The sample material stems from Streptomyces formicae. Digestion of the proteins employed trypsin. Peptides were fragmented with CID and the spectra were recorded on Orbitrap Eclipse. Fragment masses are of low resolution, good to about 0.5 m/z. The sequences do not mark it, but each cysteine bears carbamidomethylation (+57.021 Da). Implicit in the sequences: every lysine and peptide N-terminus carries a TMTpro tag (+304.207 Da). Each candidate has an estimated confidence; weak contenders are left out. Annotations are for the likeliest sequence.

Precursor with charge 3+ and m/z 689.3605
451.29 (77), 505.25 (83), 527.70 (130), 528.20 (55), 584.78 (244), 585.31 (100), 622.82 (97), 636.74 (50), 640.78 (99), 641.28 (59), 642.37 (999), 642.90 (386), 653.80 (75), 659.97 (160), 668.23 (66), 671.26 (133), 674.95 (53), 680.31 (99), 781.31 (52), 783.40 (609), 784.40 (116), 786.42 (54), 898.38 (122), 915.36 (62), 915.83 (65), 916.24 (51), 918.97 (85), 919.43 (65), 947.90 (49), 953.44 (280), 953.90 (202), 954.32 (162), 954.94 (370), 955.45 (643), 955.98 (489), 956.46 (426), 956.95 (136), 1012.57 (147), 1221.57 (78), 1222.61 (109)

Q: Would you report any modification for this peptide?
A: None.

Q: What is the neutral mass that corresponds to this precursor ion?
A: It comes to 2065.060 Da, via (m/z − 1.00728) × 3.

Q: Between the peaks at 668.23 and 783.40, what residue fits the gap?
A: Between the peaks lies a gap of 115.17, matching aspartate (D), for which the residue mass is 115.03.

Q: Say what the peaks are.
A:
  451.29 y1+
  786.42 y4+
  915.36 y5+
  1012.57 y6+
  584.78 y7++
  642.37 y8++
  781.31 y10++
  505.25 b2+
  668.23 b3+
  783.40 b4+
  898.38 b5+
  527.70 b6++
  640.78 b8++
  784.40 b4+ iso1

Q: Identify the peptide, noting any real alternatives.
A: AEYDDRPETYAK [99%]